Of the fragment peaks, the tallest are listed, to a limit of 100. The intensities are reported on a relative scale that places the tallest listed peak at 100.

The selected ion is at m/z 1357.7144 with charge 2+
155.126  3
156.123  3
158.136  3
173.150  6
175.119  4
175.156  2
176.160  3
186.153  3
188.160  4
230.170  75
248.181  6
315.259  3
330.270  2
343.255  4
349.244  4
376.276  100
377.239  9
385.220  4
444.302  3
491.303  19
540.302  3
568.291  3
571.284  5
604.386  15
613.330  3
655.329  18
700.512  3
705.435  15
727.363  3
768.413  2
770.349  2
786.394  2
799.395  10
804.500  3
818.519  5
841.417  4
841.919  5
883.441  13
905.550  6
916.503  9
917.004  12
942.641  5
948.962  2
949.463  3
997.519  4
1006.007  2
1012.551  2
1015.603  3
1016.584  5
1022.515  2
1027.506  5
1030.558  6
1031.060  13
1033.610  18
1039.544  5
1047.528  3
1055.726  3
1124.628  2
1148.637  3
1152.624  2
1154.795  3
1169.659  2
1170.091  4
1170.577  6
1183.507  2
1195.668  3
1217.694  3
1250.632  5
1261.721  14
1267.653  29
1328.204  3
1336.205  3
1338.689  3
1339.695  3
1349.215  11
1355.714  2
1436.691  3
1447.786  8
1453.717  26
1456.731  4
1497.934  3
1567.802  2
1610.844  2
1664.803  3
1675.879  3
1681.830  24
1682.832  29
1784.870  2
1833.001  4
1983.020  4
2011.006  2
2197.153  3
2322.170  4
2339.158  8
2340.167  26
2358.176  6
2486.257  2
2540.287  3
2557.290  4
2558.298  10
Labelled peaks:
  376.28 y1
  491.30 y2
  604.39 y3
  705.44 y4
  818.52 y5
  905.55 y6
  1033.61 y7
  1148.64 y8
  1261.72 y9
  1447.79 y11
  916.50 y14++
  1030.56 y16++
  377.24 b1
  540.30 b2
  655.33 b3
  768.41 b4
  883.44 b5
  1039.54 b6
  1152.62 b7
  1267.65 b8
  1338.69 b9
  1453.72 b10
  727.36 b10++
  1681.83 b12
  841.42 b12++
  948.96 b14++
  2339.16 b18
  1170.09 b18++
  1015.60 y7-H2O
  1016.58 y7-NH3
  1022.52 b6-NH3
  1250.63 b8-NH3
  1436.69 b10-NH3
  1664.80 b12-NH3
  349.24 a1
  1124.63 a7
  1349.22 parent-NH3++
  385.22 int(LDR)
  230.17 intact tag
  841.92 b12++ M+1
  917.00 y14++ M+1
  949.46 b14++ M+1
  1031.06 y16++ M+1
  1339.70 b9 M+1
  1682.83 b12 M+1
Sequence: (tmt)-FYDLDRLDADLDQSLTLDK(tmt)
Assignment confidence: firm, 99%
Precursor mass error: -2.7 ppm | Intensity explained: 72%

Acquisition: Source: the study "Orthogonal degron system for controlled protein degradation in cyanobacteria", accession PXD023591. Biological source: Synechococcus elongatus PCC 7942 = FACHB-805. The peptides come from proteins digested with trypsin.